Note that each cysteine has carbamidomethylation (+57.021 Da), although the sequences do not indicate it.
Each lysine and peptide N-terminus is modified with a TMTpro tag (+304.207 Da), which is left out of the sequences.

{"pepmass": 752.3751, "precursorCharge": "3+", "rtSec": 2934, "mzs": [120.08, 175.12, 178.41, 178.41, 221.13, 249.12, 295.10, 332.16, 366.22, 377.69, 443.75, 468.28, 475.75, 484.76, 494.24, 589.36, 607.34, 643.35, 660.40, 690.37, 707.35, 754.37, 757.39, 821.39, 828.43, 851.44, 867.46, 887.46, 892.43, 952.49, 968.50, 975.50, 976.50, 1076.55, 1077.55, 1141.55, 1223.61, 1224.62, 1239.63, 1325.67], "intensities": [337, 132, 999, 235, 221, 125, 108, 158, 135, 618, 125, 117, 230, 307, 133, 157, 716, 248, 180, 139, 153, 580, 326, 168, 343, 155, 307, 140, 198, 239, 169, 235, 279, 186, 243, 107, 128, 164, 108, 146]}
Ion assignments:
m/z 175.12: y_1 +R
m/z 494.24: y_4 +ATM[+15.9949]
m/z 707.35: y_7 +GGV
m/z 821.39: y_8 +N
m/z 892.43: y_9 +A
m/z 607.34: b_3 +SSQ
m/z 754.37: b_4 +M[+15.9949]
m/z 867.46: b_5 +I
m/z 968.50: b_6 +T
m/z 643.35: y_7-64
m/z 757.39: y_8-64
m/z 828.43: y_9-64
m/z 975.50: y_10-64
m/z 1076.55: y_11-64
m/z 1223.61: y_12-64
m/z 690.37: b_4-64
m/z 120.08: imm(F)
m/z 976.50: y_10-64 iso1
m/z 1077.55: y_11-64 iso1
m/z 1224.62: y_12-64 iso1
Peptide candidates: {"SSQM[+15.9949]ITFTFANGGVATM[+15.9949]R": "99%"}
Mods: oxidation on M4 and oxidation on M17; Calculated mass: 2254.1047 Da; Precursor mass error: -0.5 ppm; Explained intensity: 53%; Bond coverage: 9 of 17; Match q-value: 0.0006

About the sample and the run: The sample originates from Homo sapiens. Sample conditions: strain: HCT116; material: cell lysate; extract: soluble fraction after 48-58 °C heat gradient; multiplexed treatments: water control, O-acetyl-ADP-ribose, ADP-ribose, nicotinamide, NAD, AMP (1 mM each). For digestion, trypsin was used. Fragmentation by HCD; spectra measured on Orbitrap Fusion Lumos.